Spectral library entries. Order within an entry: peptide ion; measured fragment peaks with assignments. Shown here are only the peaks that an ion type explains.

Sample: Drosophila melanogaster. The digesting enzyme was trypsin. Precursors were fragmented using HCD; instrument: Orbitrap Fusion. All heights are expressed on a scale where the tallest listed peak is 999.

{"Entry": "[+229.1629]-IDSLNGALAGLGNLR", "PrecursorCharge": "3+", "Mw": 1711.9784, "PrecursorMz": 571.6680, "mz": [629.3725,700.4097,829.4613,900.4984,545.3128,658.3969,459.2671,458.2808,813.4940,175.1189,230.1700,872.5034,772.4396,527.3024,883.4713,172.0717,343.2538,630.4022,271.1762,157.1335,811.4516,612.3444,185.1284,442.2389,640.3860,228.1341,315.2589,242.1496,385.2190,402.2452,285.1554,941.5518,158.0924,517.3182], "height": [999,872,629,625,556,469,375,306,302,180,176,172,152,120,116,108,92,89,77,71,65,61,60,60,56,52,50,49,46,46,44,43,41,41], "assignment": ["y(6)","y(7)","b(6)","b(7)","b(3)","b(4)","y(4)","b(2)","y(8)","y(1)","tag ion","a(7)","b(5)","b(3)-H2O","b(7)-NH3","internal NG","b(1)","a(4)","y(2)-NH3","internal AL-CO","b(6)-H2O","y(6)-NH3","internal AL","y(4)-NH3","b(4)-H2O","internal LN","a(1)","internal GAL","y(3)-NH3","y(3)","internal LNG","y(10)","y(1)-NH3","a(3)"]}
Reliability: very strong